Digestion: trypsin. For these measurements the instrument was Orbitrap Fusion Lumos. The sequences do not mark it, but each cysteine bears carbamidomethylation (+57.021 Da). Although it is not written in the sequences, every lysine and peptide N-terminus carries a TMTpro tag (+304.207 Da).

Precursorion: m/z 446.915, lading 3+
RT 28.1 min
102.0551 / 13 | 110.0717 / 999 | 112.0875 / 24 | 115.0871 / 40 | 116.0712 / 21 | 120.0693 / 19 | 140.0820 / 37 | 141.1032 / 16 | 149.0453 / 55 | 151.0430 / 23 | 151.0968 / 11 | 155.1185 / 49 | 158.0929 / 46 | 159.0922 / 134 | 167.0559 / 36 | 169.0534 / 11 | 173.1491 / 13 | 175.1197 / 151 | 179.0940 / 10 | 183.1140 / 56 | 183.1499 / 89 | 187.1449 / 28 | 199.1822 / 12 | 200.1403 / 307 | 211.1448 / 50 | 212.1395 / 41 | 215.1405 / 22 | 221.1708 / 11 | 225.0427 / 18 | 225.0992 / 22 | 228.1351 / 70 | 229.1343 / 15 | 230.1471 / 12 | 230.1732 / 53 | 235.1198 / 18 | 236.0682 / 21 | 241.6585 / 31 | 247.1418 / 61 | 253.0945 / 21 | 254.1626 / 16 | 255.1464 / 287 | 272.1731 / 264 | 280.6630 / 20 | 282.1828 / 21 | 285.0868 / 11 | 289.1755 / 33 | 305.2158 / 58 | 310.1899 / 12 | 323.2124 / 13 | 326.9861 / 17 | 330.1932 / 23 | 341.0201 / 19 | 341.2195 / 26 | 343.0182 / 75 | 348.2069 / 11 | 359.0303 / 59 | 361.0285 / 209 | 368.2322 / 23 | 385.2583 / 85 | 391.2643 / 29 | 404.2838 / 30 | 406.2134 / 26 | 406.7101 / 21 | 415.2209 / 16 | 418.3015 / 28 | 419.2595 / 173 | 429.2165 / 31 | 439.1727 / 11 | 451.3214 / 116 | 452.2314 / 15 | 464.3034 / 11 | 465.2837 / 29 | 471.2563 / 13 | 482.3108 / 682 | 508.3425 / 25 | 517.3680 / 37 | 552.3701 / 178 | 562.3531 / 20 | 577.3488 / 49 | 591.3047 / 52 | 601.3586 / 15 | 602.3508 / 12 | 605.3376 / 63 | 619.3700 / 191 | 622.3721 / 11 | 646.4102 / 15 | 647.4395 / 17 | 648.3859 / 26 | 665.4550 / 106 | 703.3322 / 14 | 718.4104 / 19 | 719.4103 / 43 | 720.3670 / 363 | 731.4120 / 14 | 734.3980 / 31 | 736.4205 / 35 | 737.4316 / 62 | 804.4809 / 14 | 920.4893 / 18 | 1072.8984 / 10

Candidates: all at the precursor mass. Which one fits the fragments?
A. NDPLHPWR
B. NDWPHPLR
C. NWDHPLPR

The peptide is NWDHPLPR (C). For the b and y ions, the match counts are 3 for A, 7 for B and 12 for C.

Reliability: 99%
Marked peaks:
110.0717 imm(H)
112.0875 imm(R-NH3)
158.0929 y(1)-NH3
159.0922 imm(W)
175.1197 y(1)
183.1499 internal PL-CO
211.1448 internal PL
225.0992 internal DH-CO
235.1198 internal HP
241.6585 y(4)²⁺
253.0945 internal DH
254.1626 y(2)-H2O
255.1464 y(2)-NH3
272.1731 y(2)
305.2158 tag ion
310.1899 y(5)²⁺
348.2069 internal HPL
368.2322 y(3)-NH3
385.2583 y(3)
391.2643 a(1)
419.2595 b(1)
429.2165 b(4)²⁺
439.1727 internal WDH
452.2314 y(7)-NH3²⁺
464.3034 y(4)-H2O
465.2837 y(4)-NH3
482.3108 y(4)
577.3488 a(2)
605.3376 b(2)
619.3700 y(5)
720.3670 b(3)
734.3980 y(6)